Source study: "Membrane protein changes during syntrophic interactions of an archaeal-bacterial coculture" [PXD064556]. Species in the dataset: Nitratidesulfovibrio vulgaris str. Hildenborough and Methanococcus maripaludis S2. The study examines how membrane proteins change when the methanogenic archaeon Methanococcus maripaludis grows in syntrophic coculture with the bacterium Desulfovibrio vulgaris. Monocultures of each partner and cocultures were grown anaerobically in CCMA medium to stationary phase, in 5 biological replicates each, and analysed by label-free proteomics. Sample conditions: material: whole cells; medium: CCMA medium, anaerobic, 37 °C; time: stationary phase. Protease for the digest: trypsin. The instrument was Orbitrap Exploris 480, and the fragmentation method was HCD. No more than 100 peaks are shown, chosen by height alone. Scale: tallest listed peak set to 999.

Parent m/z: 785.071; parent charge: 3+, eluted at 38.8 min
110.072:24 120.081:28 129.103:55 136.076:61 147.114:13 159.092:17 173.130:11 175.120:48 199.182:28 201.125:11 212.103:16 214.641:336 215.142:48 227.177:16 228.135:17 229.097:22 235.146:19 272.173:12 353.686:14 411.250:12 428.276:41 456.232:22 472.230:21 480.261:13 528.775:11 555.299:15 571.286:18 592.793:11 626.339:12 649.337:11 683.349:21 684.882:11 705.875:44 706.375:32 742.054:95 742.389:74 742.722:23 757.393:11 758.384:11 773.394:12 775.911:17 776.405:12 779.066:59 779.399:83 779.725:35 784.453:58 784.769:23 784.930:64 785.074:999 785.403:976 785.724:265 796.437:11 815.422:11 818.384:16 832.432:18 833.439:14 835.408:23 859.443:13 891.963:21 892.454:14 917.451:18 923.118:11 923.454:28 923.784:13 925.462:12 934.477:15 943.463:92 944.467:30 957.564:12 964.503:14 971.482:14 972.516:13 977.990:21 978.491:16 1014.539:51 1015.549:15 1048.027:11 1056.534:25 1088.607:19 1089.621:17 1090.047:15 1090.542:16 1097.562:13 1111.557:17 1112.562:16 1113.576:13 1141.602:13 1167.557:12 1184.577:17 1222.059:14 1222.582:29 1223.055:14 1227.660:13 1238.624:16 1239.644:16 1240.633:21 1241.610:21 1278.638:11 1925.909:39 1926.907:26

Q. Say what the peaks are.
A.
* 175.120 = y1
* 428.276 = y3
* 214.641 = y3++
* 353.686 = y5++
* 835.408 = y6
* 934.477 = y7
* 1097.562 = y8
* 1184.577 = y9
* 592.793 = y9++
* 649.337 = y10++
* 705.875 = y11++
* 891.963 = y15++
* 977.990 = y17++
* 742.054 = y19+++
* 571.286 = b5
* 757.393 = b7
* 943.463 = b9
* 472.230 = b9++
* 1056.534 = b10
* 528.775 = b10++
* 1925.909 = b17
* 1090.047 = b19++
* 411.250 = y3-NH3
* 818.384 = y6-NH3
* 917.451 = y7-NH3
* 1167.557 = y9-NH3
* 1238.624 = b12-H2O
* 1239.644 = b12-NH3
* 815.422 = b15-H2O++
* 779.066 = precursor-H2O+++
* 785.074 = precursor+++
* 173.130 = internal-LS-CO
* 199.182 = internal-IL-CO
* 201.125 = internal-LS
* 227.177 = internal-IL
* 136.076 = Imm-Y
* 215.142 = y3++ isotope
* 706.375 = y11++ isotope
* 742.389 = y19+++ isotope
* 742.722 = y19+++ 2nd isotope
* 779.399 = precursor-H2O+++ isotope
* 785.403 = precursor+++ isotope
* 944.467 = b9 isotope
* 978.491 = y17++ isotope
* 1090.542 = b19++ isotope
* 1926.907 = b17 isotope

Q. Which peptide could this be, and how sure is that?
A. EIRGDSVADILSYVEYDPRR
Estimated confidence: 99%
Also possible: nothing close